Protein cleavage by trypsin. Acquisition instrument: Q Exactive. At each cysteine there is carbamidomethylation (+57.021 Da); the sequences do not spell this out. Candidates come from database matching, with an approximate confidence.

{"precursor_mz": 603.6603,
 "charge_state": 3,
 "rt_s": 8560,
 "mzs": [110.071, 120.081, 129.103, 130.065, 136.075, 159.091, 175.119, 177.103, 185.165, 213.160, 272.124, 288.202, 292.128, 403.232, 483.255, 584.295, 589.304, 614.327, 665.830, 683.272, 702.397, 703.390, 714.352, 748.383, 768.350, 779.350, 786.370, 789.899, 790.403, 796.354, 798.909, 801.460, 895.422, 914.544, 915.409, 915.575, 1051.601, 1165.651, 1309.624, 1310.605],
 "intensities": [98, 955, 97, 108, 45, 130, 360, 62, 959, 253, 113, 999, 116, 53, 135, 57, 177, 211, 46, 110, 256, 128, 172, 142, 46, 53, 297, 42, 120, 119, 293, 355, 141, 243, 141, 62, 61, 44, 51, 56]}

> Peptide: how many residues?
Length: 16 residues.

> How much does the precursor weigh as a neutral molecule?
M = (m/z − 1.00728) × 3 = 1807.959 Da.

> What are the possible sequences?
LVTGGTDNHLVLWDLR - 99%

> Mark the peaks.
m/z 110.071: Imm-H
m/z 159.091: Imm-W
m/z 175.119: y1
m/z 185.165: a2
m/z 213.160: b2
m/z 288.202: y2
m/z 403.232: y3
m/z 589.304: y4
m/z 702.397: y5
m/z 748.383: y13^2+
m/z 789.899: y14-H2O^2+
m/z 790.403: y14-NH3^2+
m/z 798.909: y14^2+
m/z 801.460: y6
m/z 895.422: b9
m/z 914.544: y7
m/z 1051.601: y8
m/z 1165.651: y9

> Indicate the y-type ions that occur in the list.
y1, y2, y3, y4, y5, y6, y7, y8, y9, y13 and y14.